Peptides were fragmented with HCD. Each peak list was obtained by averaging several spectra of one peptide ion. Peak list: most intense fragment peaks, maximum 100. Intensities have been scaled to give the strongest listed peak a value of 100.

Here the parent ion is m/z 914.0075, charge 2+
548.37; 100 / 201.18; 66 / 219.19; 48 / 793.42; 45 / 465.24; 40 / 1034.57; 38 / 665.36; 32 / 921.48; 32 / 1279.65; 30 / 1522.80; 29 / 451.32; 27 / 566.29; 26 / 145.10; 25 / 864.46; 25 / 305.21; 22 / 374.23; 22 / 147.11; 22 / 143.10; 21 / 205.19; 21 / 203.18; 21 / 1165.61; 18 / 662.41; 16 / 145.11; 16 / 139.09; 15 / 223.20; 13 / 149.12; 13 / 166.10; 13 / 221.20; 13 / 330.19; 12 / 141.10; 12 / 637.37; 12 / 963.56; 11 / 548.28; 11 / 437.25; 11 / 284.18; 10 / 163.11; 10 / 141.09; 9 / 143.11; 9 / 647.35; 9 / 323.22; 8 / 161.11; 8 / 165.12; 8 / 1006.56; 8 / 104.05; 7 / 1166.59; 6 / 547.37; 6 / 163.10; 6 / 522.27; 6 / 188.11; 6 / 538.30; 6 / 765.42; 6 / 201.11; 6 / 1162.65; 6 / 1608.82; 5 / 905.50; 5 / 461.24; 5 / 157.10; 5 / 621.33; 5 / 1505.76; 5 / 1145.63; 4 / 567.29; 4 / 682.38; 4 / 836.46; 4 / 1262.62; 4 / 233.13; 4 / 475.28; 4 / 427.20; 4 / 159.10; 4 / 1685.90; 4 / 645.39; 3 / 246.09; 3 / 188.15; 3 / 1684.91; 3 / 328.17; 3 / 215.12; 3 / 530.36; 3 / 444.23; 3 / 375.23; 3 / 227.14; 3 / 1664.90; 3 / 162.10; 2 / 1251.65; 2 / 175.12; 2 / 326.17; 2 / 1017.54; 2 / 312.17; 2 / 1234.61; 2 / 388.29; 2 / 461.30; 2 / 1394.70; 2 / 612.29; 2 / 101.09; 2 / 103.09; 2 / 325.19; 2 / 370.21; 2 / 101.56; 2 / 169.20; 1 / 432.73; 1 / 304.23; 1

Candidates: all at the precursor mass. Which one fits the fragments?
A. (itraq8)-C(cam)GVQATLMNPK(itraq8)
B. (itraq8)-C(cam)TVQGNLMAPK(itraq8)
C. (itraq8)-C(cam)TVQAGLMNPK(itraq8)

Choose C, (itraq8)-C(cam)TVQAGLMNPK(itraq8).

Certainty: confident
Peak labels:
| m/z | ion |
|---|---|
| 451.32 | y1 |
| 548.37 | y2 |
| 662.41 | y3 |
| 963.56 | y6 |
| 1162.65 | y8 |
| 465.24 | b1 |
| 566.29 | b2 |
| 665.36 | b3 |
| 793.42 | b4 |
| 864.46 | b5 |
| 921.48 | b6 |
| 1034.57 | b7 |
| 1165.61 | b8 |
| 1279.65 | b9 |
| 530.36 | y2-18 |
| 645.39 | y3-17 |
| 1145.63 | y8-17 |
| 548.28 | b2-18 |
| 647.35 | b3-18 |
| 1017.54 | b7-17 |
| 1262.62 | b9-17 |
| 437.25 | a1 |
| 538.30 | a2 |
| 637.37 | a3 |
| 765.42 | a4 |
| 836.46 | a5 |
| 1006.56 | a7 |
| 1251.65 | a9 |
| 905.50 | precursor-17^2 |
| 246.09 | internal MN |
| 370.21 | internal QAGL |
| 104.05 | imm. M |
| 305.21 | cleaved tag |
| 567.29 | b2 13C |